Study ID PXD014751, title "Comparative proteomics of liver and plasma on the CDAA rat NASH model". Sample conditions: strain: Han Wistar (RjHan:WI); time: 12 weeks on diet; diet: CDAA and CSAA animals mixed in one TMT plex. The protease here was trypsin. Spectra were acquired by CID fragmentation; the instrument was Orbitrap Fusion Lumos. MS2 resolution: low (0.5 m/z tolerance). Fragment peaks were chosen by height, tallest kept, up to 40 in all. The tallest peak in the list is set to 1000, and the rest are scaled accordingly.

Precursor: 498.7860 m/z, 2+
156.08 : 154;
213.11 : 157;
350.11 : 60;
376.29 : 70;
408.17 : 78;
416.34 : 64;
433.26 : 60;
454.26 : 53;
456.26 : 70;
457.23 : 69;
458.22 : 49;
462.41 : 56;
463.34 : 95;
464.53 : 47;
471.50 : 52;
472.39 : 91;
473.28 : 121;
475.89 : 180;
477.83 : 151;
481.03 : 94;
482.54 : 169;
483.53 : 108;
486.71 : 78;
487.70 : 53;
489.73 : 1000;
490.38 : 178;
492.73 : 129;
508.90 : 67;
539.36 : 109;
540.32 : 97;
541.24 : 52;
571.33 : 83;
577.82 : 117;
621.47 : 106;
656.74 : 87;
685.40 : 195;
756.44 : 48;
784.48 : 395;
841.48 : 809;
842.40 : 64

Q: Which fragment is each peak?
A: y1 (156.08), y2 (213.11), y4-H2O (408.17), b2-H2O (454.26), b2 (472.39), p-H2O^2 (489.73), b3 (571.33), b4 (685.40), a5 (756.44), b5 (784.48), b6 (841.48), b6 iso1 (842.40)

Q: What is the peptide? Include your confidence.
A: (tmt)-EIVNVGH
Probability: 0.95
Alternatives: none in contention